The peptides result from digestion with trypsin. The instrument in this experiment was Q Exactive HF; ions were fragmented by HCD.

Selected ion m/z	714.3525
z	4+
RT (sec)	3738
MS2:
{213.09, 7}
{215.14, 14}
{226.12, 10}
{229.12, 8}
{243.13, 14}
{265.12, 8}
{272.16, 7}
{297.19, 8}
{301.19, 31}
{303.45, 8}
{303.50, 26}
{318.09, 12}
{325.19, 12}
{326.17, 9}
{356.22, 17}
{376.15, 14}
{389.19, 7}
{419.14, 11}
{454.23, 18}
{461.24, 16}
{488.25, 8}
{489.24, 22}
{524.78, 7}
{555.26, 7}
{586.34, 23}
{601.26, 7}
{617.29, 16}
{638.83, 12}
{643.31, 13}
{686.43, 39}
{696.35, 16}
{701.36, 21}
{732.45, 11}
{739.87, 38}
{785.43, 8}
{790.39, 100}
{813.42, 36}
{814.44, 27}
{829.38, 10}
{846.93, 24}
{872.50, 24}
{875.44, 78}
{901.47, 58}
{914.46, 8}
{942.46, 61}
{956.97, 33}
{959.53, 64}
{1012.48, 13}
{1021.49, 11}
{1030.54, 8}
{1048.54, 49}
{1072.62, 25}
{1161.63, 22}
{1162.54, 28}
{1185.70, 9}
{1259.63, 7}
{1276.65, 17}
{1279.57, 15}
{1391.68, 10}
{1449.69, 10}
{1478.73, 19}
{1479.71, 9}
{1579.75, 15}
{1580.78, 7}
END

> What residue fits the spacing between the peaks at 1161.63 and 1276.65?
For a gap of 115.02, the match is aspartate (D), with residue mass 115.03.

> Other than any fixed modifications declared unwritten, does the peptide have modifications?
No, there is none to report.

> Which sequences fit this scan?
#1 YPDIPGAVEYGITSDDLFSLDREPGK - confident

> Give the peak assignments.
213.09: internal PD; 215.14: internal IT; 226.12: internal PGA; 229.12: internal DI; 272.16: internal GIT; 301.19: y3; 318.09: internal SDD; 325.19: internal PGAV; 326.17: internal PDI; 376.15: b3; 419.14: internal TSDD; 454.23: internal PGAVE; 461.24: a4; 489.24: b4; 524.78: y9++; 586.34: y5; 617.29: internal PGAVEY; 638.83: y11++; 643.31: b6; 696.35: y12++; 701.36: y6; 739.87: y13++; 790.39: y14++; 813.42: b8; 814.44: y7; 846.93: y15++; 875.44: y16++; 901.47: y8; 914.46: a9; 942.46: b9; 956.97: y17++; 1012.48: y18-H2O++; 1021.49: y18++; 1030.54: y9-H2O; 1048.54: y9; 1161.63: y10; 1162.54: b11; 1259.63: y11-NH3; 1276.65: y11; 1391.68: y12; 1478.73: y13; 1579.75: y14

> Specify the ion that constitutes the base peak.
Assignment for m/z 790.39: y14++, i.e. the last 14 residues (TSDDLFSLDREPGK), charge 2+.

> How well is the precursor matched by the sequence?
Error in ppm: +3.5 (calculated m/z 714.3500).

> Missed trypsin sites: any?
The sequence shows 1: after R22.